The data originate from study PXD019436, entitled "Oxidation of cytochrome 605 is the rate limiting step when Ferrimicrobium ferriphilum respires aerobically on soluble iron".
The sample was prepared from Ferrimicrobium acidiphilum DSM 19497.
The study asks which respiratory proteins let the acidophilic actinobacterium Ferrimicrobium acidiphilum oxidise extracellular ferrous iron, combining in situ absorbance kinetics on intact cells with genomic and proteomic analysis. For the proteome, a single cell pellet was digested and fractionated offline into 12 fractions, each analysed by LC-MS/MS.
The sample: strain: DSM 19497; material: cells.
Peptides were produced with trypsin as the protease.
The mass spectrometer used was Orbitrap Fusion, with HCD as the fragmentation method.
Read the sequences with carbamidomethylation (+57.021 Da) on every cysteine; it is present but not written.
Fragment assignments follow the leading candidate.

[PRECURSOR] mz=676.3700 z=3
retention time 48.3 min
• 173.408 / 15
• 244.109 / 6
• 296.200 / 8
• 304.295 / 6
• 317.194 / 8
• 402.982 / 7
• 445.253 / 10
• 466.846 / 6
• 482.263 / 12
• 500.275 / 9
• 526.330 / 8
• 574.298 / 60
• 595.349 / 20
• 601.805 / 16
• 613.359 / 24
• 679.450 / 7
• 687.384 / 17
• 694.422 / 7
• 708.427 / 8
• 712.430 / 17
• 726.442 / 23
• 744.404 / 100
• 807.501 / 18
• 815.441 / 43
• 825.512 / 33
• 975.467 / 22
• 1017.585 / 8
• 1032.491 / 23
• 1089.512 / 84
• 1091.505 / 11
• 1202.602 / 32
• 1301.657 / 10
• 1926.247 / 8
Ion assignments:
mz,ion
317.19,y3
445.25,y4
574.30,y5
687.38,y6
744.40,y7
815.44,y8
975.47,y9
1032.49,y10
1089.51,y11
1202.60,y12
601.81,y12++
1301.66,y13
500.28,b5
613.36,b6
726.44,b7
825.51,b8
296.20,b3-H2O
482.26,b5-H2O
595.35,b6-H2O
708.43,b7-H2O
807.50,b8-H2O
ID: ISLADLIVLGGCAGIEQAAR - secure
PTMs: only the fixed ones; Chemical formula: C87H151N25O28S; Mass error: +0.0 ppm; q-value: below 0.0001; Protein match: Catalase-peroxidase (katG, A0A0D8FQQ1); Position in protein: 530-549; Precursor neutral mass: 2026.088 Da; Order not shown by the fragments: I1-D5, A18-R20